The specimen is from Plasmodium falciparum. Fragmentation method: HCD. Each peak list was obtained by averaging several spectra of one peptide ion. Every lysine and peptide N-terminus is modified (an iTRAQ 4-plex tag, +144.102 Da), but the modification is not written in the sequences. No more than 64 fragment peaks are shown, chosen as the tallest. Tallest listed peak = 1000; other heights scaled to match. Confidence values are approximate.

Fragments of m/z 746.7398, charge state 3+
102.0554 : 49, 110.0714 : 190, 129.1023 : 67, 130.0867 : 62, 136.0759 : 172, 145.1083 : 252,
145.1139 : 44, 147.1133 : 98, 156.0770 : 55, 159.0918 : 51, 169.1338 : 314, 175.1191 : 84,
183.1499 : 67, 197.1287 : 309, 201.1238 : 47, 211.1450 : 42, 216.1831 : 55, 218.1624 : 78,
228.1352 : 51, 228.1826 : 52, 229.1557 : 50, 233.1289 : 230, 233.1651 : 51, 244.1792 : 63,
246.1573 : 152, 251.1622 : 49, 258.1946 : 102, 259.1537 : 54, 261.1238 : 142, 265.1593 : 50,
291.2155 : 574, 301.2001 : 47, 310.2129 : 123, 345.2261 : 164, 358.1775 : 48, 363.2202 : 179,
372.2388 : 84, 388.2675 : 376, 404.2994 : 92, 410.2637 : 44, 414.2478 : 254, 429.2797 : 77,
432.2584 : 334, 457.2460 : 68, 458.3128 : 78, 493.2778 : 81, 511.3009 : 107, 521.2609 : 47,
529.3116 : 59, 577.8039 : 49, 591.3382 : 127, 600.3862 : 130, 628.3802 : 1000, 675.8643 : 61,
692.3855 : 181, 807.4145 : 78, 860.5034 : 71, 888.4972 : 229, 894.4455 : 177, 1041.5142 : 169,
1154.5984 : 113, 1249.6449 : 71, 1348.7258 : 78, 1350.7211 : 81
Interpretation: TVSPVPYPVLFSDTYHK 99%
Calculated mass: 2237.1976 Da
Share of listed intensity explained: 72%
Bond coverage: 13 of 16
Residues whose order the peaks leave open: P6-Y7, P8-V9, Y15-H16
Fragment assignments: {"Imm-H": 110.0714, "Imm-Y": 136.0759, "whole tag": 145.1083, "int PV-CO": 169.1338, "int PV": 197.1287, "a1": 218.1624, "int PY-CO": 233.1289, "b1": 246.1573, "int PY": 261.1238, "y1": 291.2155, "int PVL": 310.2129, "b2": 345.2261, "int PYP": 358.1775, "y2-H2O": 410.2637, "b3-H2O": 414.2478, "b3": 432.2584, "int PVPY": 457.2460, "b4-H2O": 511.3009, "y7++": 521.2609, "b4": 529.3116, "y8++": 577.8039, "y3": 591.3382, "a5": 600.3862, "b5": 628.3802, "y10++": 675.8643, "y4": 692.3855, "y5": 807.4145, "a7": 860.5034, "b7": 888.4972, "y6": 894.4455, "y7": 1041.5142, "y8": 1154.5984, "y10": 1350.7211}